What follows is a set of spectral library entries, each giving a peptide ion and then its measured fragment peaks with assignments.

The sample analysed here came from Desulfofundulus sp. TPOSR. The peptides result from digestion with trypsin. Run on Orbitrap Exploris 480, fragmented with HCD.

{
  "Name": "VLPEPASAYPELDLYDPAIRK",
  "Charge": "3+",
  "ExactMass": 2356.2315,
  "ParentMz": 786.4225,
  "productMz": [101.072, 102.056, 106.670, 106.725, 110.072, 120.081, 129.103, 136.076, 141.103, 147.113, 159.077, 159.114, 169.097, 173.129, 175.120, 183.150, 185.165, 187.108, 199.109, 201.124, 213.161, 223.108, 227.075, 227.104, 229.119, 238.120, 251.104, 256.131, 288.204, 292.699, 299.172, 303.216, 309.157, 327.167, 340.188, 395.198, 431.746, 444.223, 455.214, 456.294, 462.239, 472.219, 490.232, 535.254, 545.799, 553.267, 568.299, 584.272, 584.390, 587.283, 602.348, 602.848, 634.333, 640.339, 649.322, 688.334, 698.323, 699.422, 715.391, 715.701, 716.324, 748.390, 777.395, 796.923, 829.411, 832.439, 832.945, 846.387, 847.403, 859.454, 862.479, 875.748, 875.955, 897.948, 911.482, 942.431, 944.439, 951.005, 951.489, 960.002, 975.562, 976.550, 985.799, 1024.521, 1055.510, 1057.527, 1064.543, 1073.055, 1079.538, 1090.593, 1170.540, 1203.668, 1283.625, 1332.708, 1335.632, 1429.774, 1561.721, 1592.857, 1593.832, 1751.928],
  "int": [6, 4, 4, 3, 3, 12, 20, 22, 10, 5, 4, 8, 13, 4, 6, 7, 44, 5, 49, 3, 21, 4, 4, 82, 4, 5, 4, 10, 24, 25, 3, 5, 7, 17, 5, 10, 5, 4, 17, 4, 19, 7, 33, 3, 4, 9, 4, 4, 92, 4, 4, 5, 5, 37, 6, 6, 6, 21, 40, 6, 33, 4, 4, 22, 5, 5, 6, 11, 6, 3, 27, 3, 26, 5, 10, 9, 11, 4, 6, 100, 17, 7, 6, 7, 4, 4, 3, 15, 4, 20, 10, 10, 6, 5, 10, 72, 3, 9, 6, 4],
  "annotation": ["", "imm E", "", "", "", "", "y1-H2O+", "imm Y", "PA-CO internal", "y1+", "AS internal", "", "PA internal", "", "", "", "a2+", "", "PE-CO internal", "LD-CO internal", "b2+", "", "", "PE internal", "LD internal", "PAS-H2O internal", "", "PAS internal", "", "y5++", "", "y2+", "", "PASA internal", "LPE internal", "", "y7++", "", "PELD internal", "", "", "", "PASAY internal", "", "y9++", "PEPASA internal", "PELDL internal", "", "y5+", "PASAYP internal", "y10++", "y10++ M+1", "", "", "", "", "", "y6+", "y12++", "y19+++", "", "", "", "y13++", "", "y14++", "y14++ M+1", "", "", "", "y7+", "", "y15++", "", "y16++", "", "", "y17-H2O++", "y17-NH3++", "y17++", "y8+", "", "", "y18++", "", "", "y19-NH3++", "y19++", "", "y9+", "", "y10+", "", "y11+", "", "y12+", "", "y13+", "", ""]
}
Probability correct: 0.99

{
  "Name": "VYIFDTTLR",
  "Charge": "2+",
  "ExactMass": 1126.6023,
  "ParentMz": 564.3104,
  "productMz": [101.508, 101.620, 102.056, 114.286, 120.081, 127.087, 129.103, 136.076, 141.103, 169.098, 169.114, 169.135, 175.120, 185.130, 186.103, 186.124, 197.094, 197.130, 199.182, 201.123, 214.119, 217.138, 229.124, 232.141, 233.139, 233.165, 235.119, 235.145, 246.158, 249.161, 261.161, 263.108, 263.140, 263.177, 277.158, 288.205, 313.188, 326.136, 335.808, 343.163, 359.243, 376.226, 389.251, 447.184, 456.248, 472.329, 490.301, 527.284, 547.342, 555.312, 560.273, 587.312, 600.387, 605.328, 667.331, 671.422, 700.398, 734.382, 735.377, 752.397, 784.508, 821.470, 847.465, 848.463, 853.935, 865.318, 865.481, 889.454, 895.543, 896.534, 913.549, 913.783, 939.494, 1022.605, 1028.547],
  "int": [2, 1, 3, 1, 4, 3, 2, 50, 5, 7, 1, 3, 12, 1, 2, 54, 2, 2, 1, 1, 23, 1, 1, 2, 1, 7, 1, 75, 5, 9, 2, 1, 52, 2, 2, 1, 2, 2, 1, 12, 4, 3, 2, 1, 3, 5, 26, 1, 1, 1, 2, 2, 9, 34, 1, 26, 1, 2, 3, 100, 24, 2, 1, 2, 3, 2, 99, 2, 4, 3, 57, 2, 1, 7, 20],
  "annotation": ["", "", "", "", "imm F", "", "", "imm Y", "", "", "", "", "y1+", "", "", "", "", "", "", "", "", "", "", "", "", "IF-CO internal", "", "a2+", "", "YI-CO internal", "IF internal", "", "b2+", "", "YI internal", "y2+", "", "", "", "", "", "b3+", "y3+", "", "", "", "y4+", "", "", "", "", "y5-H2O+", "", "y5+", "", "", "", "y6-H2O+", "y6-NH3+", "y6+", "", "", "y7-H2O+", "y7-NH3+", "", "", "y7+", "", "", "", "", "", "", "", "y8+"]
}
Probability correct: 0.99

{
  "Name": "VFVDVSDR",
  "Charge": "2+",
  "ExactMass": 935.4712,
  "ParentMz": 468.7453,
  "productMz": [104.053, 110.072, 120.081, 129.103, 130.087, 136.077, 147.114, 158.094, 169.135, 175.120, 183.077, 185.166, 187.110, 197.129, 199.181, 200.105, 201.124, 215.105, 215.139, 217.139, 219.111, 219.150, 227.176, 243.135, 247.112, 247.145, 251.152, 261.157, 273.122, 290.149, 305.172, 305.675, 346.217, 350.149, 355.209, 360.153, 362.167, 362.213, 377.179, 394.170, 397.258, 412.702, 435.233, 439.230, 449.215, 450.233, 460.236, 463.235, 464.236, 476.247, 512.279, 531.316, 562.315, 565.261, 574.253, 578.328, 591.274, 609.335, 610.341, 673.319, 690.344, 693.360, 708.410, 709.407, 822.511, 823.398, 824.398, 837.412],
  "int": [2, 3, 49, 5, 2, 2, 4, 1, 3, 12, 1, 1, 1, 1, 20, 1, 1, 2, 8, 3, 1, 66, 21, 5, 1, 35, 2, 2, 1, 2, 1, 2, 1, 2, 2, 4, 2, 1, 9, 1, 4, 1, 2, 1, 1, 1, 1, 3, 3, 33, 1, 1, 4, 1, 1, 2, 58, 12, 25, 1, 100, 17, 6, 16, 4, 1, 9, 27],
  "annotation": ["", "", "imm F", "", "", "", "", "y1-NH3+", "", "y1+", "", "", "VS internal", "", "", "", "", "VD internal", "", "", "", "a2+", "", "", "", "b2+", "", "", "y2-NH3+", "y2+", "", "", "b3+", "", "", "y3-NH3+", "", "", "y3+", "", "", "", "", "", "", "", "p-NH3++", "", "", "y4+", "", "", "", "", "y5-NH3+", "", "y5+", "", "", "y6-NH3+", "y6+", "", "", "", "", "", "", "y7+"]
}
Probability correct: 0.99

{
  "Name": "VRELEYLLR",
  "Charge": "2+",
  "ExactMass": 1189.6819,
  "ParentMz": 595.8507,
  "productMz": [101.072, 102.055, 110.072, 112.088, 115.087, 120.081, 125.072, 127.087, 129.103, 130.066, 136.076, 143.118, 155.082, 158.093, 159.092, 170.060, 175.120, 175.139, 187.145, 197.129, 203.103, 215.140, 228.135, 231.097, 233.166, 239.151, 255.150, 256.148, 256.179, 259.096, 271.179, 272.177, 284.141, 288.204, 300.171, 313.167, 341.163, 357.177, 360.143, 368.195, 385.220, 401.216, 401.285, 426.250, 485.737, 516.244, 517.241, 523.207, 537.806, 541.761, 546.315, 550.762, 551.289, 564.353, 566.328, 576.281, 578.824, 586.841, 587.339, 606.277, 615.280, 622.337, 627.348, 644.337, 665.299, 665.806, 693.395, 720.374, 721.844, 722.351, 736.373, 737.391, 790.411, 806.482, 806.879, 807.388, 808.408, 815.387, 849.461, 875.508, 876.497, 903.499, 917.517, 929.391, 930.401, 931.431, 935.526, 970.475, 971.464, 972.480, 988.588, 1016.582, 1019.568, 1034.591, 1043.479, 1074.606, 1099.509, 1100.515, 1228.562, 1229.564],
  "int": [5, 6, 5, 6, 6, 12, 4, 82, 22, 4, 31, 5, 55, 8, 47, 6, 81, 4, 7, 8, 11, 6, 5, 10, 6, 29, 7, 8, 7, 4, 15, 32, 7, 5, 5, 10, 29, 4, 12, 7, 5, 100, 5, 6, 4, 19, 10, 4, 11, 4, 10, 9, 5, 29, 5, 9, 6, 7, 20, 5, 11, 4, 29, 16, 14, 41, 13, 15, 6, 31, 8, 4, 31, 17, 6, 23, 22, 15, 9, 10, 4, 44, 4, 6, 8, 5, 46, 11, 20, 9, 16, 33, 4, 6, 5, 13, 4, 13, 7, 16],
  "annotation": ["", "imm E", "", "imm R-NH3", "", "", "", "", "", "", "imm Y", "", "", "y1-NH3+", "", "", "y1+", "", "", "", "", "", "", "", "", "b2-NH3+", "", "", "b2+", "", "y2-NH3+", "", "", "y2+", "", "", "", "", "", "b3-NH3+", "b3+", "", "y3+", "", "", "", "", "", "y8-NH3++", "", "y8++", "", "", "y4+", "", "", "", "p-H2O++", "p-NH3++", "", "", "", "b5+", "", "", "", "y5+", "", "", "", "", "", "b6+", "y6+", "", "", "", "", "", "a7+", "", "b7+", "y7-H2O+", "", "", "", "y7+", "", "", "", "a8+", "b8+", "", "", "", "y8-NH3+", "", "", "", ""]
}
Probability correct: 0.99

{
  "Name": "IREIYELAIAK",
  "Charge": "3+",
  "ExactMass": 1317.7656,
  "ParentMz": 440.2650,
  "productMz": [102.055, 102.064, 119.050, 129.103, 130.051, 130.087, 136.066, 136.076, 147.045, 147.113, 157.134, 185.129, 186.130, 187.145, 197.130, 200.121, 200.141, 201.639, 206.984, 215.140, 218.151, 218.178, 242.667, 243.136, 249.161, 253.165, 256.168, 258.182, 265.121, 268.169, 270.194, 276.085, 293.114, 296.163, 298.215, 301.688, 314.176, 315.692, 324.198, 331.235, 347.684, 369.251, 371.242, 381.252, 382.211, 385.209, 388.722, 398.251, 399.236, 402.273, 402.341, 402.719, 406.196, 409.246, 416.263, 427.253, 477.236, 484.327, 484.411, 511.341, 512.222, 512.322, 512.421, 515.357, 538.333, 562.302, 563.297, 601.376, 603.350, 626.391, 641.370, 644.401, 647.391, 664.380, 665.394, 675.386, 691.343, 694.360, 716.416, 776.435, 804.429, 807.464, 917.520, 960.589, 988.555, 989.545],
  "int": [26, 1, 3, 14, 3, 6, 1, 100, 2, 18, 12, 12, 1, 3, 3, 2, 6, 2, 1, 4, 43, 1, 24, 3, 1, 5, 3, 4, 3, 1, 3, 1, 6, 2, 5, 1, 7, 1, 15, 22, 2, 2, 8, 3, 1, 1, 4, 1, 24, 45, 1, 2, 2, 3, 2, 2, 1, 24, 2, 3, 2, 75, 2, 38, 2, 2, 1, 1, 2, 13, 1, 25, 14, 4, 1, 39, 3, 2, 2, 12, 55, 5, 5, 1, 3, 1],
  "annotation": ["imm E", "", "", "y1-H2O+", "", "y1-NH3+", "", "imm Y", "", "y1+", "LA-CO internal", "LA internal", "LA internal M+1", "", "", "b3++", "y2-H2O+", "y4++", "", "EI-CO internal", "y2+", "", "", "EI internal", "", "b2-NH3+", "AIA internal", "y5++", "YE-CO internal", "", "b2+", "", "YE internal", "", "LAI internal", "", "", "", "", "y3+", "", "LAIA internal", "a3+", "", "b3-NH3+", "", "", "", "b3+", "y4+", "", "b6++", "EIY internal", "", "", "", "YELA internal", "a4+", "", "", "", "b4+", "", "y5+", "", "REIY internal", "", "", "y10++", "y6-H2O+", "", "y6+", "a5+", "", "", "b5+", "", "", "", "a6+", "b6+", "y7+", "b7+", "", "b8+", ""]
}
Probability correct: 0.99

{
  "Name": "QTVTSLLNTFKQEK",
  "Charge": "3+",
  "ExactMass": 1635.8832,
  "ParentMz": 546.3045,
  "productMz": [101.071, 102.055, 104.054, 120.081, 129.103, 130.087, 136.076, 140.072, 147.113, 157.098, 157.135, 161.093, 173.129, 175.120, 184.110, 185.093, 185.129, 189.088, 199.182, 201.124, 202.121, 212.104, 213.088, 216.099, 228.135, 230.115, 258.145, 266.151, 270.146, 276.160, 284.161, 294.147, 302.173, 311.173, 320.162, 340.193, 386.207, 387.195, 390.717, 395.197, 404.218, 412.219, 413.203, 439.231, 447.738, 464.215, 471.277, 481.239, 482.233, 490.279, 495.272, 495.769, 499.252, 504.281, 516.298, 528.791, 529.289, 532.310, 534.293, 534.625, 540.300, 560.823, 578.327, 594.327, 604.341, 612.339, 619.336, 627.861, 632.343, 632.855, 636.851, 645.859, 646.357, 654.864, 679.379, 683.379, 688.889, 691.893, 704.395, 725.419, 727.408, 745.418, 745.909, 748.367, 754.923, 755.406, 762.928, 780.427, 839.467, 858.502, 876.469, 877.445, 882.504, 894.472, 940.515, 990.532, 1007.557, 1120.633, 1207.681, 1308.696],
  "int": [29, 7, 10, 30, 37, 12, 9, 19, 27, 7, 12, 7, 45, 13, 14, 27, 17, 13, 9, 38, 14, 24, 10, 7, 9, 14, 8, 14, 7, 7, 29, 15, 14, 10, 10, 6, 15, 10, 11, 7, 16, 6, 23, 10, 19, 9, 24, 19, 11, 16, 6, 11, 28, 59, 10, 8, 9, 28, 20, 36, 75, 37, 19, 31, 71, 38, 7, 28, 9, 6, 7, 9, 17, 97, 36, 12, 8, 16, 25, 18, 47, 10, 6, 11, 8, 7, 24, 42, 11, 6, 12, 24, 9, 100, 7, 12, 44, 10, 13, 8],
  "annotation": ["a1+", "imm E", "", "imm F", "y1-H2O+", "y1-NH3+", "", "", "y1+", "", "", "TS-CO internal", "TV-CO internal", "", "", "", "", "TS internal", "", "TV internal", "a2+", "b2-H2O+", "b2-NH3+", "NT internal", "LN internal", "b2+", "y2-H2O+", "", "", "y2+", "TVT-H2O internal", "", "TVT internal", "b3-H2O+", "", "y5++", "y3-H2O+", "", "y6++", "", "y3+", "b4-H2O+", "b4-NH3+", "y7-NH3++", "y7++", "", "", "", "", "", "y8-H2O++", "y8-NH3++", "b5-H2O+", "y8++", "", "", "", "y4+", "", "", "p-H2O+++", "y9++", "", "", "y10++", "b6-H2O+", "", "", "", "", "", "y11-H2O++", "y11-NH3++", "y11++", "y5+", "", "", "", "y12++", "b7-H2O+", "", "", "", "", "y13++", "", "", "y6+", "b8-H2O+", "", "y7-H2O+", "y7-NH3+", "", "y7+", "b9-H2O+", "y8-NH3+", "y8+", "y9+", "y10+", ""]
}
Probability correct: 0.99